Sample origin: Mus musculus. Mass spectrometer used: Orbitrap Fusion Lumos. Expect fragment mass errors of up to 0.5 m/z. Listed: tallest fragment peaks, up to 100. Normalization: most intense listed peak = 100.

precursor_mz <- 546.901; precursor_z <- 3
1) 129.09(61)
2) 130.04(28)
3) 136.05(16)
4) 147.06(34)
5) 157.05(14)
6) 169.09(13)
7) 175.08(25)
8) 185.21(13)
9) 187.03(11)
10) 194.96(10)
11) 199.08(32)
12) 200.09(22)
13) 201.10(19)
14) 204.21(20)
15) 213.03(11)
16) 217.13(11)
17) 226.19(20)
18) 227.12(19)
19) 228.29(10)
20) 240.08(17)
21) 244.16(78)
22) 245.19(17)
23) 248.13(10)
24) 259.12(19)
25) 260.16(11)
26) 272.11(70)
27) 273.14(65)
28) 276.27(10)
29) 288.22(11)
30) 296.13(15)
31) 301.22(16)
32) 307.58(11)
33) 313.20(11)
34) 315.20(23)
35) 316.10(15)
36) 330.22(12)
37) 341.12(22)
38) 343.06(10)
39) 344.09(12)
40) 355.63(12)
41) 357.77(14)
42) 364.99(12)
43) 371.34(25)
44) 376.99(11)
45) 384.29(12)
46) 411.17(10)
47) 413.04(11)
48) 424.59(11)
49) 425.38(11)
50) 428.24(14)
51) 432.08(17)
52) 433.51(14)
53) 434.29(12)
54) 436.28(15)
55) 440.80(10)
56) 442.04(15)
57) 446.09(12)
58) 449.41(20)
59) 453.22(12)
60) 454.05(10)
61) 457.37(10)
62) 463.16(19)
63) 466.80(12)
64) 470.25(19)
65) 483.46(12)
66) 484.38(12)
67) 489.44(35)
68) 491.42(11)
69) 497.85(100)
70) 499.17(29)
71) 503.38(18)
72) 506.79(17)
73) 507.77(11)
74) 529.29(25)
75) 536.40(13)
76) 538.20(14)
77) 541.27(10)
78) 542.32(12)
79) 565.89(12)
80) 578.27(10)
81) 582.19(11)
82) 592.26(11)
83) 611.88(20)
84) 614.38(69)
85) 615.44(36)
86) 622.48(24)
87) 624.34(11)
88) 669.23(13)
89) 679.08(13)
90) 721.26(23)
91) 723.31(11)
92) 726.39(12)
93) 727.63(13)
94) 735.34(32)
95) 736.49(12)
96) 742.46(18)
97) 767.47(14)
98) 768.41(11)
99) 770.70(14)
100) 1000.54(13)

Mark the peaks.
129.09,y1-H2O
147.06,y1
169.09,b2-H3PO4
244.16,y2
315.20,y3
436.28,y8++
449.41,b7++
614.38,y6
615.44,y6 isotope
622.48,y11++
742.46,y7
1000.54,y9

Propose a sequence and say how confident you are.
VS[Phospho]ENEEEKPSDAPK
Estimated confidence: 99%

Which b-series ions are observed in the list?
b7.